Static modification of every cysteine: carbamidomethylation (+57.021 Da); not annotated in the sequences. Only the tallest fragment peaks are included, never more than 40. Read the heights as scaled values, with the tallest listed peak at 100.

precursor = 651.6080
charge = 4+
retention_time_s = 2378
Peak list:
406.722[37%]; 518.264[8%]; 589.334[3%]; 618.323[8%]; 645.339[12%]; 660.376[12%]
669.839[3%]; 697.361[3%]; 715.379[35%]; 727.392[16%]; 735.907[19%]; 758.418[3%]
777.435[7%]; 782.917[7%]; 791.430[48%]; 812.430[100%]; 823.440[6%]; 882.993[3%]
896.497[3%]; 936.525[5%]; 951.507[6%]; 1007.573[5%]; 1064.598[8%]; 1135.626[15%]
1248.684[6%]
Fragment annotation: [(618.323, "y6"), (715.379, "y7 +P"), (812.430, "y8 +P"), (406.722, "y8^2"), (518.264, "b5"), (727.392, "b12^2"), (791.430, "b13^2 +Q"), (896.497, "b15^2 +PL"), (697.361, "y7-18"), (782.917, "b13-17^2")]
Proposed peptides:
1. DFALALKDRFYLQPLPPTEAAAR (probable)
Mass error: +4.7 ppm
Bond coverage: 6 of 22
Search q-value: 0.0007
Measured neutral mass: 2602.403 Da

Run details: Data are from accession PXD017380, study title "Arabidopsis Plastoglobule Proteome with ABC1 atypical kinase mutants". This sample is of Arabidopsis thaliana origin. For digestion, trypsin was used. For these measurements the instrument was Q Exactive.